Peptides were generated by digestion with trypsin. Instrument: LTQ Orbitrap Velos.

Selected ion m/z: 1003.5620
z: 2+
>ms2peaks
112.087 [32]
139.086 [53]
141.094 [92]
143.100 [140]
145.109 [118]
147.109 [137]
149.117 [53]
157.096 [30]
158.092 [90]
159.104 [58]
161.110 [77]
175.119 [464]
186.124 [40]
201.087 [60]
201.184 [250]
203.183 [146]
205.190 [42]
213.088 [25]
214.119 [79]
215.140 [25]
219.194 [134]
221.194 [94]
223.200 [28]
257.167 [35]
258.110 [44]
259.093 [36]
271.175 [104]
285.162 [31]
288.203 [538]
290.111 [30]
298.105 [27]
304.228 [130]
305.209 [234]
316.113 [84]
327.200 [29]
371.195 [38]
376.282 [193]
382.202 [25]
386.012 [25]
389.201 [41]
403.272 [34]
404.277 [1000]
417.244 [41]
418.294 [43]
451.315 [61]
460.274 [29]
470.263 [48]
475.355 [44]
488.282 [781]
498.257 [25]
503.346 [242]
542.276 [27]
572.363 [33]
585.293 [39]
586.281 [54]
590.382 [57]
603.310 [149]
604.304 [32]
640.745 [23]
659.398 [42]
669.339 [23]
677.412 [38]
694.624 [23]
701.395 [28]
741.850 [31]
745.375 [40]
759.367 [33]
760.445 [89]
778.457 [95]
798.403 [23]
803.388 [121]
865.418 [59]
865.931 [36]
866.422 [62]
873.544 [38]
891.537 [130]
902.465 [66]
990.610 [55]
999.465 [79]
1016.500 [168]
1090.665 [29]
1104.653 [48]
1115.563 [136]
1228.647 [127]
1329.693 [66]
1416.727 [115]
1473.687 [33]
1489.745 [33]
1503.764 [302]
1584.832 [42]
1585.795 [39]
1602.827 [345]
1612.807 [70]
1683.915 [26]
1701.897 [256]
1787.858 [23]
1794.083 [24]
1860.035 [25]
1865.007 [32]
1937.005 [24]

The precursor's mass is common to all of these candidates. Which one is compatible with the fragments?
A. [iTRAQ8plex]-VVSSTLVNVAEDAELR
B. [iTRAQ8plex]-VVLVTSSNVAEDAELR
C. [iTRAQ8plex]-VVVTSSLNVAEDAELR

A, sequence [iTRAQ8plex]-VVSSTLVNVAEDAELR. Matched b and y ions: 22 for A, 14 for B and 14 for C.

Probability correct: 99%
Matched peaks:
ion	m/z
y1	175.119
y2	288.203
y3	417.244
y4	488.282
y5	603.310
y7	803.388
y8	902.465
y9	1016.500
y10	1115.563
y11	1228.647
y12	1329.693
y13	1416.727
y14	1503.764
y15	1602.827
b1	404.277
b2	503.346
b3	590.382
b4	677.412
b5	778.457
b6	891.537
b7	990.610
b8	1104.653
y1-NH3	158.092
y2-NH3	271.175
y4-H2O	470.263
y5-H2O	585.293
y5-NH3	586.281
y9-NH3	999.465
y15-H2O	1584.832
y15-NH3	1585.795
b3-H2O	572.363
b4-H2O	659.398
b5-H2O	760.445
b6-H2O	873.544
b14-NH3	1701.897
a1	376.282
a2	475.355
internal VN-CO	186.124
internal AE	201.087
internal VN	214.119
internal TL	215.140
internal AED-H2O	298.105
internal AED	316.113
internal LVN	327.200
internal SSTL	389.201
immonium R-NH3	112.087
tag ion	305.209